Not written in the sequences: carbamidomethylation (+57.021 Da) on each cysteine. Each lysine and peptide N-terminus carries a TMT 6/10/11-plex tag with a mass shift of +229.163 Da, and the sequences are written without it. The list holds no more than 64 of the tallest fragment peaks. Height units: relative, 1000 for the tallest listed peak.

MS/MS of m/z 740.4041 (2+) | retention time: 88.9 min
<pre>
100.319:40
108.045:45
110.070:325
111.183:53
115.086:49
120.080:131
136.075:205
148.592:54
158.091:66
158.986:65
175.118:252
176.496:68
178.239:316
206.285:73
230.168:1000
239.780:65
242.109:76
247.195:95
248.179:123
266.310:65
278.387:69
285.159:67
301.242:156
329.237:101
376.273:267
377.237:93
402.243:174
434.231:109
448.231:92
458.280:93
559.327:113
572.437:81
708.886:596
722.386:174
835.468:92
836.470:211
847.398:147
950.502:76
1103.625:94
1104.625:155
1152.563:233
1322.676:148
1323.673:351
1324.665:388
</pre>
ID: VETYLNENLR
Reliability: confident, 99%
Modified residues: only the fixed ones | Calculated monoisotopic mass: 1478.7932 Da | Matched intensity: 33% | Bond coverage: 7 of 9 | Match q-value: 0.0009 | Protein match: Structural maintenance of chromosomes protein (SMC3, A0ABI7W0R9) | Organism: Felis catus | Precursor neutral mass: 1478.794 Da | Residues the ladder does not order: N6-E7, N8-L9
Peak annotations: 136.075 -> immonium Y, 158.091 -> y1-NH3, 175.118 -> y1, 230.168 -> cleaved tag, 301.242 -> a1, 329.237 -> b1, 402.243 -> y3, 458.280 -> b2, 559.327 -> b3, 722.386 -> b4, 835.468 -> b5

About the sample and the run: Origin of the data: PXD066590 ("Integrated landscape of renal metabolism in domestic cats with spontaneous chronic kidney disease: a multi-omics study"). Derived from Felis catus. Experimental condition: material: kidney cortex. Proteins were cut into peptides with trypsin. The spectra were recorded on Orbitrap Fusion Lumos.